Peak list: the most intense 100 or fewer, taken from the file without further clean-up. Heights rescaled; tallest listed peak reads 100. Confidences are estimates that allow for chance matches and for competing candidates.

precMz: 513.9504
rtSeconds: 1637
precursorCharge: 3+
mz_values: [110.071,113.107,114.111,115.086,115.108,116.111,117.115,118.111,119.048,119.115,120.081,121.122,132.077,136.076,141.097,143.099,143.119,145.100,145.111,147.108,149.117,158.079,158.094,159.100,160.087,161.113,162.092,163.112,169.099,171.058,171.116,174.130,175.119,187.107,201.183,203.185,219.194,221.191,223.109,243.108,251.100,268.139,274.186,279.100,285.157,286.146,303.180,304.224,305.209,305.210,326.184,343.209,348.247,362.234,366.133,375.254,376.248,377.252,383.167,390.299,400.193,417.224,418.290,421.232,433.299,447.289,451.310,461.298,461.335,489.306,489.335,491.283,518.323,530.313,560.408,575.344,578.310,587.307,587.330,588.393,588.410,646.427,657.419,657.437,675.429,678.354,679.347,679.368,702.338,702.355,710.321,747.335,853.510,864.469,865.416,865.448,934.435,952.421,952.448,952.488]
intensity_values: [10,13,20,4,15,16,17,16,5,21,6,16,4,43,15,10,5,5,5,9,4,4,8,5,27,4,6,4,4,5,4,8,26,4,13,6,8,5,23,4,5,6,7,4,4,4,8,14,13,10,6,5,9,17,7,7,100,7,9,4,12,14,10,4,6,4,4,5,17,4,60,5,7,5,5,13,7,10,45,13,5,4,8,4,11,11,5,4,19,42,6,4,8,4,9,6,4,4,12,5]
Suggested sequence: (+304.21)-ALVSYDGLNQR 99%
PTMs: an iTRAQ 8-plex tag on the N-terminus
Chemical formula: C60[13C]7H110N19[15N]O21
Calculated monoisotopic mass: 1538.8360 Da
Precursor mass error: -4.3 ppm
Intensity explained: 55%
Bonds covered: 10 of 10
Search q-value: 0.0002
Protein match: Mammalian ependymin-related protein 1 (Epdr1, Q99M71)
Position in protein: 65-75
Taxon: Mus musculus
Measured neutral mass: 1538.829 Da
Peaks accounted for: 113.107 -> reporter ion, 114.111 -> reporter ion, 115.108 -> reporter ion, 116.111 -> reporter ion, 117.115 -> reporter ion, 118.111 -> reporter ion, 119.115 -> reporter ion, 121.122 -> reporter ion, 136.076 -> imm. Y, 158.094 -> y1-NH3+, 169.099 -> internal VS-H2O, 175.119 -> y1+, 187.107 -> internal VS, 243.108 -> internal NQ, 279.100 -> internal YD, 285.157 -> internal GLN, 286.146 -> y2-NH3+, 303.180 -> y2+, 366.133 -> internal SYD, 376.248 -> b1+, 377.252 -> b1+ isotope, 400.193 -> y3-NH3+, 417.224 -> y3+, 461.335 -> a2+, 489.335 -> b2+, 530.313 -> y4+, 560.408 -> a3+, 587.330 -> y5+, 588.410 -> b3+, 657.419 -> b4-H2O+, 675.429 -> b4+, 702.355 -> y6+, 865.416 -> y7+, 934.435 -> y8-H2O+, 952.448 -> y8+

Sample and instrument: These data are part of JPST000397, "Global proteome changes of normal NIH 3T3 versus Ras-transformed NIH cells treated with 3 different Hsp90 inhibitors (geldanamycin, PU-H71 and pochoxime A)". The sample was prepared from Mus musculus. Recorded for this sample: material: cultured fibroblast cells; time: 24 h treatment; medium: DMEM with 10% fetal bovine serum; mixed in run: normal NIH-3T3 and Ras-transformed NIH-3T3 cells treated with vehicle (DMSO), geldanamycin, PU-H71 or pochoxime A. Proteolysis: trypsin. Mass spectrometer: TripleTOF 5600.